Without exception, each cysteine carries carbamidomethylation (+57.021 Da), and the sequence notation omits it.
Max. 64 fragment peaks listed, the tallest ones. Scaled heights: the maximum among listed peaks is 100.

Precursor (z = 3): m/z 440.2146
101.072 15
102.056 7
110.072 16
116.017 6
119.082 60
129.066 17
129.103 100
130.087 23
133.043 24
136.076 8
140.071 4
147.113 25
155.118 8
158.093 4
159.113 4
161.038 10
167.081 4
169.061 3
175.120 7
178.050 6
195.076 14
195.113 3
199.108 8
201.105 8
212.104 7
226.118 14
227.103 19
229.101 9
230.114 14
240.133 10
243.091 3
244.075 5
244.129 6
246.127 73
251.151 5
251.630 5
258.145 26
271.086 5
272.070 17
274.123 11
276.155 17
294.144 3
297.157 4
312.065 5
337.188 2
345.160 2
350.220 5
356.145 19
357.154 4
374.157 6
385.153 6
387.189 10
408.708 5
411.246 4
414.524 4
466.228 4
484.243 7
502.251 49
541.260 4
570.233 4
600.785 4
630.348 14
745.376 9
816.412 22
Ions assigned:
- imm. Q, 101.072
- imm. E, 102.056
- y_1-H2O, 129.103
- y_1-NH3, 130.087
- imm. C(cam), 133.043
- y_1, 147.113
- b_2-H2O, 212.104
- b_2, 230.114
- y_4 2+, 251.630
- y_2-H2O, 258.145
- y_2, 276.155
- internal CIA, 345.160
- internal PEE, 356.145
- y_3-H2O, 387.189
- y_7 2+, 408.708
- y_4-H2O, 484.243
- y_4, 502.251
- y_10-NH3 2+, 600.785
- y_5, 630.348
- y_6, 745.376
- y_7, 816.412
Top candidate: TQCIADKPEEK
How sure: 0.99
Next best: none close
Calculated mass: 1317.6235 Da
Error: -1.1 ppm
Matched intensity: 49%
Cleavages seen: 7 of 10
From protein: Latent-transforming growth factor beta-binding protein 3 (LTBP3, Q9NS15)
Organism: Homo sapiens
Precursor neutral mass: 1317.622 Da
Residues the ladder does not order: T1-Q2, C3-I4, P8-E9

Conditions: The sample originates from Homo sapiens. Sample conditions: health: Merkel cell carcinoma; material: extracellular vesicles (exosomes) from cell culture; strain: MCC26. The sample was digested using trypsin. The data were collected using HCD fragmentation.